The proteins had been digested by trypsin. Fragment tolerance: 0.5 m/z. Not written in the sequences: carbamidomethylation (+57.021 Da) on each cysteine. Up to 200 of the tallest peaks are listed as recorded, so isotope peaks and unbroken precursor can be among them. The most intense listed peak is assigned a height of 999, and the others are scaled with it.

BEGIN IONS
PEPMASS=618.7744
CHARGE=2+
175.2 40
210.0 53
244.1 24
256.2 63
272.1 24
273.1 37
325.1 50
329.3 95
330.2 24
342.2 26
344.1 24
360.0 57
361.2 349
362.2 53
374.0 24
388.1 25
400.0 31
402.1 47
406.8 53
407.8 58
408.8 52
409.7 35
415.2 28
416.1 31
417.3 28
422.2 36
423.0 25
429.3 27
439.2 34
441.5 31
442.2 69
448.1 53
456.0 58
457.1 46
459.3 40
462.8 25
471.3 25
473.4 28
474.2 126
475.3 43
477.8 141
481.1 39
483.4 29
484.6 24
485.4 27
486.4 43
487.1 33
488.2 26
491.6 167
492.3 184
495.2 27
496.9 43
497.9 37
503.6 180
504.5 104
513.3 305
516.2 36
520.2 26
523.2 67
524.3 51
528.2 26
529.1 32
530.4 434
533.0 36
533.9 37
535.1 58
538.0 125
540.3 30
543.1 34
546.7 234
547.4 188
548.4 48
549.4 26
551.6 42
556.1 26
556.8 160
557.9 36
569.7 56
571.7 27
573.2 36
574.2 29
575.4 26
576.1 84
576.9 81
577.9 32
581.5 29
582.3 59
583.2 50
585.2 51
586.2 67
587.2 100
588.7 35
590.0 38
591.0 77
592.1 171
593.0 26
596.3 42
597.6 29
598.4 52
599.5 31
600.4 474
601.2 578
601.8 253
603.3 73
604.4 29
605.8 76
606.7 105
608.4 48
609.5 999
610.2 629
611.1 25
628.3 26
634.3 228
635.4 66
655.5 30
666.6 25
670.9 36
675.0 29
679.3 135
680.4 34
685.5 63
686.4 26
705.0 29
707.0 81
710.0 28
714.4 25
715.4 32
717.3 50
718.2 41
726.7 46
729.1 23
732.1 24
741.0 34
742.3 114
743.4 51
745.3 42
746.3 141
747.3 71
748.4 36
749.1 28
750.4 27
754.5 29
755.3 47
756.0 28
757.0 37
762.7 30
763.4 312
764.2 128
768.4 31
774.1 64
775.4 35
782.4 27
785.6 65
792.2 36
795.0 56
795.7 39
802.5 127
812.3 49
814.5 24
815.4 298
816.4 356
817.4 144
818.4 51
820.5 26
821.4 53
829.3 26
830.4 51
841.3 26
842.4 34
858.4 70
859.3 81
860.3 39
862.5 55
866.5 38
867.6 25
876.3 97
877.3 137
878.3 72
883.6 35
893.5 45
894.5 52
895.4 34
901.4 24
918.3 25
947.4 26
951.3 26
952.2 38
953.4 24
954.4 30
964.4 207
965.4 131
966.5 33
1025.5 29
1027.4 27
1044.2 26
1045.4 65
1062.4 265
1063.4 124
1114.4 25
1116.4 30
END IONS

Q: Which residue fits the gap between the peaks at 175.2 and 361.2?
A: Spacing 186.0 -> tryptophan (W), residue mass 186.1.

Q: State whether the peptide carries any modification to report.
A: No, nothing to report.

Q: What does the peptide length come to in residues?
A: 10 amino acid residues.

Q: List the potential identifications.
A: GSQSNECLWR (prob. 99%)

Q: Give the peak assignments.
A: 175.2 is y(1), 361.2 is y(2), 634.3 is y(4), 763.4 is y(5), 877.3 is y(6), 964.4 is y(7), 546.7 is y(8)(2+), 273.1 is b(3), 603.3 is b(6), 876.3 is b(8), 1062.4 is b(9), 585.2 is b(6)-18, 586.2 is b(6)-17, 859.3 is b(8)-17, 1045.4 is b(9)-17, 474.2 is b(5) or y(3), 746.3 is y(5)-17 or b(7)-17, 609.5 is p-18(2+), 362.2 is y(2) isotope, 604.4 is b(6) isotope, 635.4 is y(4) isotope, 764.2 is y(5) isotope, 878.3 is y(6) isotope, 965.4 is y(7) isotope, 1063.4 is b(9) isotope

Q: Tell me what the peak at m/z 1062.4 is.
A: The peak at m/z 1062.4 is assigned to b(9), which represents the first 9 residues (GSQSNECLW), charge 1+.

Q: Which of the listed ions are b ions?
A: b3, b6, b8 and b9.